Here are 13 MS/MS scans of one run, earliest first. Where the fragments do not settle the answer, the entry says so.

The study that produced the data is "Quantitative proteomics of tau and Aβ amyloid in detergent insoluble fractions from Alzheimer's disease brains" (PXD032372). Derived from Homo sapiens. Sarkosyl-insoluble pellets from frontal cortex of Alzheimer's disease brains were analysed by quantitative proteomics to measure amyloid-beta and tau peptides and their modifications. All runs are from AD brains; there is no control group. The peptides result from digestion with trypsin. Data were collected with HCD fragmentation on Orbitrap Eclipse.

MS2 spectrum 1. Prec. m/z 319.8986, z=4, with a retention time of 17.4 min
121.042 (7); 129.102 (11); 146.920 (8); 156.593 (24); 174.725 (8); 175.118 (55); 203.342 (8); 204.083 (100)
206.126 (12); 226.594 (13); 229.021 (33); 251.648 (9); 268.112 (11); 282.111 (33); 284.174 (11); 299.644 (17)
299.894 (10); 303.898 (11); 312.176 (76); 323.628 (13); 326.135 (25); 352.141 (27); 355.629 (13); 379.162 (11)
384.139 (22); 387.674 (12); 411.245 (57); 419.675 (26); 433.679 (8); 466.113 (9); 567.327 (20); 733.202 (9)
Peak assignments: [(175.118, "y1 +R"), (312.176, "y2 +H"), (156.593, "y2 2+"), (411.245, "y3 +V"), (206.126, "y3 2+"), (567.327, "y5 +GV"), (284.174, "y5 2+"), (282.111, "b4 2+"), (355.629, "b5 2+ +M[Oxidation]"), (384.139, "b6 2+ +G"), (433.679, "b7 2+ +V"), (303.898, "prec-CH4SO 4+")]
Possible identities:
1. HC[Carbamidomethyl]HQM[Oxidation]GVVHR | high

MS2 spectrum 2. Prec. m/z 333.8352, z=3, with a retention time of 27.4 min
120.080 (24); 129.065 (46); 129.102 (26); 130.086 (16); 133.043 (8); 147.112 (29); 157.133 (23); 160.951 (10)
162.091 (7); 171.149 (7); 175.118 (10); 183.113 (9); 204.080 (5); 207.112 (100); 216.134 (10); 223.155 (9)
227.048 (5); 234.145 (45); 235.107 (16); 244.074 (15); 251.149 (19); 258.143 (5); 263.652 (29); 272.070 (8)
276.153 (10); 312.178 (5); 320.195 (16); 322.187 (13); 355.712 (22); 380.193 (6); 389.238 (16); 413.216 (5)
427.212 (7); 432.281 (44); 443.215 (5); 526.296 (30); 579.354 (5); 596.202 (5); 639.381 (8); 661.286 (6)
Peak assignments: [(147.112, "y1 +K"), (276.153, "y2 +E"), (389.238, "y3 +L"), (526.296, "y4 +H"), (263.652, "y4 2+"), (639.381, "y5 +L"), (320.195, "y5 2+"), (355.712, "y6 2+ +A"), (129.102, "y1-H2O"), (130.086, "y1-NH3"), (258.143, "y2-H2O"), (427.212, "y7-NH3 2+"), (272.070, "b2-H2O"), (322.187, "ALH internal"), (380.193, "HLE internal"), (133.043, "imm C(cam)")]
Possible identities:
1. EC[Carbamidomethyl]ALHLEK | high

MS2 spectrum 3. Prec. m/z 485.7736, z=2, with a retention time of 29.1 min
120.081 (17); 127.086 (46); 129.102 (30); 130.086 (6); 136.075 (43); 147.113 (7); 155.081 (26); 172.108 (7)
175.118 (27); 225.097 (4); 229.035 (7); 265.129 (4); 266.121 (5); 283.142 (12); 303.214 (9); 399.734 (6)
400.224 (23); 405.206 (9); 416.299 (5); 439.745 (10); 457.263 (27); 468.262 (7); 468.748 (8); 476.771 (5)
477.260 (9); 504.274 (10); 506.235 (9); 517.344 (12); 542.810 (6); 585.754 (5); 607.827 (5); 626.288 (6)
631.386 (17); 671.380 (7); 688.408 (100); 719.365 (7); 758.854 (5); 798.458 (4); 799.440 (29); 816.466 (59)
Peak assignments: [(175.118, "y1 +R"), (303.214, "y2 +K"), (416.299, "y3 +I"), (517.344, "y4 +T"), (631.386, "y5 +N"), (688.408, "y6 +G"), (816.466, "y7 +Q"), (457.263, "y8 2+ +P"), (155.081, "b2 +GP"), (283.142, "b3 +Q"), (671.380, "y6-NH3"), (798.458, "y7-H2O"), (799.440, "y7-NH3"), (399.734, "y7-H2O 2+"), (400.224, "y7-NH3 2+"), (265.129, "b3-H2O"), (127.086, "a2"), (476.771, "prec-H2O 2+"), (477.260, "prec-NH3 2+")]
Possible identities:
1. GPQGNTIKR | high

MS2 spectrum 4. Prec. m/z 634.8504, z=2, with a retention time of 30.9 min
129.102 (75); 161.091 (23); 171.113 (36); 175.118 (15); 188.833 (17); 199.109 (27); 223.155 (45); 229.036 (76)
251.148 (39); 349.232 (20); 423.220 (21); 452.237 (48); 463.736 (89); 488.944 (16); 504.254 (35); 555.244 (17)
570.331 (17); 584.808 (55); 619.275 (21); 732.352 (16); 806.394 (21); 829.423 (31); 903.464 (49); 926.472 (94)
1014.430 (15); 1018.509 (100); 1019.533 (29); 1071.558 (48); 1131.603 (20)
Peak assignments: [(175.118, "y1 +R"), (504.254, "y5"), (619.275, "y6 +N[Deamidated]"), (732.352, "y7 +L"), (829.423, "y8 +P"), (926.472, "y9 +P"), (463.736, "y9 2+"), (423.220, "PPLN[Deamidated] internal")]
Possible identities:
1. KTLPPLN[Deamidated]GGQSR | fairly high

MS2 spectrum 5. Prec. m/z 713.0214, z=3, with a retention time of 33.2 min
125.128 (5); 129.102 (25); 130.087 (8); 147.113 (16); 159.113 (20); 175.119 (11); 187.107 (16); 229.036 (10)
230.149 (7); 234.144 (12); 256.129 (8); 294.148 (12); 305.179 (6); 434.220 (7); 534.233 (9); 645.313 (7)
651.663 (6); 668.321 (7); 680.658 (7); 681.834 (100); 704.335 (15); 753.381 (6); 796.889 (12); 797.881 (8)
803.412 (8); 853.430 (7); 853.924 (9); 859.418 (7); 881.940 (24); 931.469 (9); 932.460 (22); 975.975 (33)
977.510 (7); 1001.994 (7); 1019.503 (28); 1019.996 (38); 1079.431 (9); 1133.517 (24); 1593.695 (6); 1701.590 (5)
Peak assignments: [(147.113, "y1 +K"), (234.144, "y2 +S"), (305.179, "y3 +A"), (434.220, "y4 +E"), (1079.431, "y9"), (753.381, "y12 2+ +LKK[Carbamidomethyl]"), (796.889, "y13 2+ +S"), (853.430, "y14 2+ +L"), (881.940, "y15 2+ +G"), (932.460, "y16 2+ +T"), (975.975, "y17 2+ +S"), (1019.503, "y18 2+ +S"), (187.107, "b2 +VS"), (129.102, "y1-H2O"), (130.087, "y1-NH3"), (256.129, "b3-H2O"), (159.113, "a2"), (853.924, "y14 2+ isotope"), (1019.996, "y18 2+ isotope")]
Possible identities:
1. VSSTGLSLKK[Carbamidomethyl]EEEEEEASK | very low
2. VSSTGLSLK[Carbamidomethyl]KEEEEEEASK | very low

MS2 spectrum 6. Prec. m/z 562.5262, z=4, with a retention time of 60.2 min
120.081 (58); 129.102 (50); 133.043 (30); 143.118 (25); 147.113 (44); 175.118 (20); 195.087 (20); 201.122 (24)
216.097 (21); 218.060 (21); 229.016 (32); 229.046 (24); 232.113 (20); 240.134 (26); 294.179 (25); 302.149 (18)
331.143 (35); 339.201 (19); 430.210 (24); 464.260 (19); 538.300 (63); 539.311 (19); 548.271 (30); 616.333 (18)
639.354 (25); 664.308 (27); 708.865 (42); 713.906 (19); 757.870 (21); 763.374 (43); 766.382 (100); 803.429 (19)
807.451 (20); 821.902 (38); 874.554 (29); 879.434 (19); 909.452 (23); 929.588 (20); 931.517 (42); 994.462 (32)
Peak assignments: [(147.113, "y1 +K"), (294.179, "y2 +F"), (538.300, "y4 +PF"), (803.429, "y6 +QH"), (931.517, "y7 +K"), (708.865, "y12 2+"), (766.382, "y13 2+ +N[Deamidated]"), (909.452, "y16 2+ +ASQ"), (331.143, "b3 +LGC[Carbamidomethyl]"), (430.210, "b4 +V"), (129.102, "y1-H2O"), (757.870, "y13-NH3 2+"), (821.902, "y14-NH3 2+"), (143.118, "a2"), (216.097, "SQ internal"), (218.060, "GC[Carbamidomethyl] internal"), (120.081, "imm F"), (133.043, "imm C(cam)")]
Possible identities:
1. LGC[Carbamidomethyl]VASQN[Deamidated]GEDAIKQHPFFK | fairly high

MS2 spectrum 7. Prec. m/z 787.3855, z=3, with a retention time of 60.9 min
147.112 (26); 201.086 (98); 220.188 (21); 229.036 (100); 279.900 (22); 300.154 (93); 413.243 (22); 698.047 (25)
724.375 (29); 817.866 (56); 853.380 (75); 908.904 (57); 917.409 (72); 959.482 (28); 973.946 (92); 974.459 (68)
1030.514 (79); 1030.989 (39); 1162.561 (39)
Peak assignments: [(147.112, "y1 +K"), (1162.561, "y10"), (817.866, "y14 2+"), (853.380, "y15 2+ +A"), (917.409, "y16 2+ +Q"), (973.946, "y17 2+ +L"), (1030.514, "y18 2+ +L"), (201.086, "b2 +AE"), (300.154, "b3 +V"), (413.243, "b4 +L"), (908.904, "y16-NH3 2+")]
Possible identities:
1. AEVLLQAGHYDADAIREC[Carbamidomethyl]AEK isolated at M+1 | fairly high

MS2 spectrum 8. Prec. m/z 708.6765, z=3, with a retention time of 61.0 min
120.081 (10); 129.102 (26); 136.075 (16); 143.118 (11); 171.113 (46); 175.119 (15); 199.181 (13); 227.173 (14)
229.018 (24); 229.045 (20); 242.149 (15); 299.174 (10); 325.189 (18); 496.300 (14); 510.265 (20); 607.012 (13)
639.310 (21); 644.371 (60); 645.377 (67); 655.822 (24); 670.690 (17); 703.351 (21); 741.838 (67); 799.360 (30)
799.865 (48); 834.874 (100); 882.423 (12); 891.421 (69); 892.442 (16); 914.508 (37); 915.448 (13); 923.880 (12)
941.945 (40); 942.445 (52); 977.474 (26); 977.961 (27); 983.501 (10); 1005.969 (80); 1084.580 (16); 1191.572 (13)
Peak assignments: [(175.119, "y1 +R"), (510.265, "y4 +AYT"), (639.310, "y5 +E"), (655.822, "y11 2+"), (741.838, "y13 2+ +GD"), (799.360, "y14 2+ +N[Deamidated]"), (834.874, "y15 2+ +A"), (891.421, "y16 2+ +L"), (941.945, "y17 2+ +T"), (977.474, "y18 2+ +A"), (1005.969, "y19 2+ +G"), (171.113, "b2 +LG"), (242.149, "b3 +A"), (882.423, "y16-H2O 2+"), (325.189, "b4-H2O"), (143.118, "a2"), (136.075, "imm Y"), (799.865, "y14 2+ isotope"), (942.445, "y17 2+ isotope")]
Possible identities:
1. LGATLAN[Deamidated]GDRSEEAVEAYTR | high

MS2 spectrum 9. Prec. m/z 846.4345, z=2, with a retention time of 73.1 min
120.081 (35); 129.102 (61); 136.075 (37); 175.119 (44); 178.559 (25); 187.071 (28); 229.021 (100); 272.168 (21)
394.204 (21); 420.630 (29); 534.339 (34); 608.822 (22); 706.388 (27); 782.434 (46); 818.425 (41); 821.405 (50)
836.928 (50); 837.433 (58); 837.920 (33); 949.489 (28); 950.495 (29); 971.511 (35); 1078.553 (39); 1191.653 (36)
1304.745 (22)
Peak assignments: [(175.119, "y1 +R"), (534.339, "y4 +FLV"), (706.388, "y6 +GD"), (1078.553, "y9 +EKD"), (836.928, "prec-H2O 2+"), (187.071, "EG internal"), (120.081, "imm F"), (837.433, "prec-H2O 2+ isotope")]
Possible identities:
1. EAEGLLEKDGDFLVR isolated at M+1 | high

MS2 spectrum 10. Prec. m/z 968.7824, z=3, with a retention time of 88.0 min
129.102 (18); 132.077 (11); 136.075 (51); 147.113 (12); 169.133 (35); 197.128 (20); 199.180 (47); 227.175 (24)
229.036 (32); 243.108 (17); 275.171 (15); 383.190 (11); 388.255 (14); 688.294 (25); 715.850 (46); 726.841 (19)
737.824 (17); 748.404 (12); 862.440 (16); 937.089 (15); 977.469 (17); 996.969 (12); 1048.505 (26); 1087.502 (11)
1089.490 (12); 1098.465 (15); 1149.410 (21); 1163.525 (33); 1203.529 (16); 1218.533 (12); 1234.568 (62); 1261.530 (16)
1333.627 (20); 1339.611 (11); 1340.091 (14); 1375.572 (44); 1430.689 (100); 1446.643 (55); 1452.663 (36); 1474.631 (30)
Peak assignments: [(147.113, "y1 +K"), (275.171, "y2 +Q"), (388.255, "y3 +L"), (748.404, "y6 +C[Carbamidomethyl]SL"), (862.440, "y7 +N"), (977.469, "y8 +D"), (1048.505, "y9 +A"), (1163.525, "y10 +D"), (1234.568, "y11 +A"), (1333.627, "y12 +V"), (1430.689, "y13 +P"), (715.850, "y13 2+"), (1089.490, "y19 2+"), (1218.533, "y21 2+ +EE"), (227.175, "b2 +LL"), (1098.465, "b9"), (1261.530, "b10 +Y"), (1375.572, "b11 +N"), (1474.631, "b12 +V"), (129.102, "y1-H2O"), (199.180, "a2"), (1446.643, "a12"), (1452.663, "prec 2+"), (169.133, "VP-CO internal"), (197.128, "VP internal"), (243.108, "NQ internal"), (383.190, "PVAD internal"), (136.075, "imm Y")]
Possible identities:
1. LLNQEEGEYYNVPVADADNC[Carbamidomethyl]SLLQK + a sodium ion in place of a proton (+21.982 Da) (site open) | fairly high

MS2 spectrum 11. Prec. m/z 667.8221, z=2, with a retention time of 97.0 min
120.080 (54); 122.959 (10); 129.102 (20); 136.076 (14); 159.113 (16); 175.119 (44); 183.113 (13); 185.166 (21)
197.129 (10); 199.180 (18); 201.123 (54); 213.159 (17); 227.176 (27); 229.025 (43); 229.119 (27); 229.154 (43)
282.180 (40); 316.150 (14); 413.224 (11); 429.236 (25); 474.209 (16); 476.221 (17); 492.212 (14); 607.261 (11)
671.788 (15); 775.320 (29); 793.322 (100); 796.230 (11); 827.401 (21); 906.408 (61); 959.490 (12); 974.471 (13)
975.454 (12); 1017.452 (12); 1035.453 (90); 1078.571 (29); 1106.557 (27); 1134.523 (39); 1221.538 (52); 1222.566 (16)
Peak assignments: [(175.119, "y1 +R"), (476.221, "y3 +WD"), (793.322, "y5 +W[Oxidation]D"), (906.408, "y6 +I"), (1035.453, "y7 +E"), (1134.523, "y8 +V"), (1221.538, "y9 +S"), (201.123, "b2 +LS"), (429.236, "b4 +VE"), (775.320, "y5-H2O"), (1017.452, "y7-H2O"), (183.113, "b2-H2O"), (282.180, "b3-H2O"), (229.119, "VE internal"), (316.150, "SVE internal")]
Possible identities:
1. LSVEIW[Oxidation]DWDR | low
2. LSVEIWDW[Oxidation]DR | very low

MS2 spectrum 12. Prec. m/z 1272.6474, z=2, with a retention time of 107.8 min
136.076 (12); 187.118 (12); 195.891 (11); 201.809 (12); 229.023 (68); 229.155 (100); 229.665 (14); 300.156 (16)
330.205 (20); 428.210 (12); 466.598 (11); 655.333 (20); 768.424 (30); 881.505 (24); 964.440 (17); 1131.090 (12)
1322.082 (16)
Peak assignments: [(229.155, "y2 +PL"), (330.205, "y3 +T"), (300.156, "b3 +ADI"), (655.333, "b6 +VQQ"), (768.424, "b7 +L"), (881.505, "b8 +L"), (136.076, "imm Y")]
Possible identities:
1. ADIVQQLLQQGASPNAATTSGYTPL | fairly high

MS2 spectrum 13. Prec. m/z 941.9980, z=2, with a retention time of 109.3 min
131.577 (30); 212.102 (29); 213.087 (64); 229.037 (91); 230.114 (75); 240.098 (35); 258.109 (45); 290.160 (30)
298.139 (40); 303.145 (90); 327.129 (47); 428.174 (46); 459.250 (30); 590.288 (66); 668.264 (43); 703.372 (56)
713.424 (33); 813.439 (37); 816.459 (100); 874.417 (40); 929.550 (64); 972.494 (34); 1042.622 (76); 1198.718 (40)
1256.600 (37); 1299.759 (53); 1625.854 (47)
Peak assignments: [(303.145, "y2 +HF"), (590.288, "y5 +SSI"), (703.372, "y6 +L"), (816.459, "y7 +L"), (929.550, "y8 +L"), (1042.622, "y9 +L"), (1198.718, "y11 +GV"), (1299.759, "y12 +T"), (813.439, "y15 2+ +PDN"), (258.109, "b2 +QE"), (240.098, "b2-H2O"), (668.264, "b6-NH3"), (230.114, "a2"), (213.087, "PD internal"), (327.129, "PDN internal"), (428.174, "PDNT internal")]
Possible identities:
1. QEPDNTGVLLLLSSIHF | high